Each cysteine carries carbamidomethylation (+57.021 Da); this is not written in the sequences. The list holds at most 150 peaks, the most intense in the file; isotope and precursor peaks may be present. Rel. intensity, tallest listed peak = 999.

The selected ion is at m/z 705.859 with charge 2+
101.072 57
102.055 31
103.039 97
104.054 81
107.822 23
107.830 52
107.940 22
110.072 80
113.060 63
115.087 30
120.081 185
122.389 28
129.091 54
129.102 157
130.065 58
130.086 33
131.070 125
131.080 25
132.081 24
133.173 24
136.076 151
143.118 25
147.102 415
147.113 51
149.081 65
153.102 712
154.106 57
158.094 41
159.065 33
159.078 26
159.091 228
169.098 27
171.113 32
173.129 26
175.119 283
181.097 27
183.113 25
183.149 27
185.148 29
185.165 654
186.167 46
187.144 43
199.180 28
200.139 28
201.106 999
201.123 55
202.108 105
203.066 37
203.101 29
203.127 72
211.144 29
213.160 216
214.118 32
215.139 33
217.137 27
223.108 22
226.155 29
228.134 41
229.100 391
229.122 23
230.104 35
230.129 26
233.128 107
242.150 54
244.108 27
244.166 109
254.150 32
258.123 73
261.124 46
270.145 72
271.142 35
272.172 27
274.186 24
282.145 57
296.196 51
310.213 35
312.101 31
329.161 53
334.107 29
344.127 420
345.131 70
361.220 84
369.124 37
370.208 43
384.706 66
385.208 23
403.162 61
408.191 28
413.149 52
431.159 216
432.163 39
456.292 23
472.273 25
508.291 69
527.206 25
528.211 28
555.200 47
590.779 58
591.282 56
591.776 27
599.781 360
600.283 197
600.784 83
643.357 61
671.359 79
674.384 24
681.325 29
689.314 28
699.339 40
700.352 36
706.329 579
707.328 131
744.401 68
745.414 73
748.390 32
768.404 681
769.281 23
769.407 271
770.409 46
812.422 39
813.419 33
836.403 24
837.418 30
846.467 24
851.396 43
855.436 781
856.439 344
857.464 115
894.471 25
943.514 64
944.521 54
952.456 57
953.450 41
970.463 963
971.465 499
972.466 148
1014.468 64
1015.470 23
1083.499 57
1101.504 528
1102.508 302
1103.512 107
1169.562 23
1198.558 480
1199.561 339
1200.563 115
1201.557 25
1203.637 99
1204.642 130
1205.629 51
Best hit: VLPMDSPYFSVR
Reliability: very strong
Runners-up: none in contention
Chemical formula: C65H99N15O18S; Theoretical neutral mass: 1409.7013 Da; Intensity explained: 64%; Bond coverage: 9 of 11; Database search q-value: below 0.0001; Source protein: Uncharacterized protein (CHLRE_01g025400v5, A0A2K3E6E5); Location: 123-134; Organism: Chlamydomonas reinhardtii; Order not shown by the fragments: V1-L2, P7-Y8
Identified fragments: 104.054 -> Imm-M, 120.081 -> Imm-F, 136.076 -> Imm-Y, 158.094 -> y1-NH3, 175.119 -> y1, 183.149 -> int LP-CO, 185.165 -> a2, 186.167 -> a2 isotope, 201.106 -> int PM-CO, 202.108 -> int PM-CO isotope, 203.066 -> int DS, 211.144 -> int LP, 213.160 -> b2, 229.100 -> int PM, 230.104 -> int PM isotope, 233.128 -> int PY-CO, 261.124 -> int PY, 274.186 -> y2, 310.213 -> b3, 334.107 -> int MDS, 344.127 -> int PMD, 345.131 -> int PMD isotope, 361.220 -> y3, 384.706 -> y6 2+, 385.208 -> y6 2+ isotope, 408.191 -> int PYF, 431.159 -> int PMDS, 432.163 -> int PMDS isotope, 508.291 -> y4, 528.211 -> int PMDSP, 590.779 -> y10-H2O 2+, 591.282 -> y10-H2O 2+ isotope, 599.781 -> y10 2+, 600.283 -> y10 2+ isotope, 600.784 -> y10 2+ 2nd isotope, 768.404 -> y6, 769.407 -> y6 isotope, 770.409 -> y6 2nd isotope, 837.418 -> y7-H2O, 855.436 -> y7, 856.439 -> y7 isotope, 952.456 -> y8-H2O, 970.463 -> y8, 971.465 -> y8 isotope, 972.466 -> y8 2nd isotope, 1083.499 -> y9-H2O, 1101.504 -> y9, 1102.508 -> y9 isotope, 1103.512 -> y9 2nd isotope, 1198.558 -> y10, 1199.561 -> y10 isotope, 1200.563 -> y10 2nd isotope, 1201.557 -> y10 3rd isotope

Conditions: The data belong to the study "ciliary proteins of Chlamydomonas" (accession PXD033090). Sample source (organism): Chlamydomonas reinhardtii. Cilia isolated by pH shock deciliation and sucrose gradient; RIPA lysis, acetone precipitation, reduction/alkylation, trypsin digestion in SDC; nano-LC C18 (EASY-nLC1200) on Q Exactive HF-X, DDA top 20 HCD; label-free quantification. Digested with trypsin. Peptide fragmentation: HCD.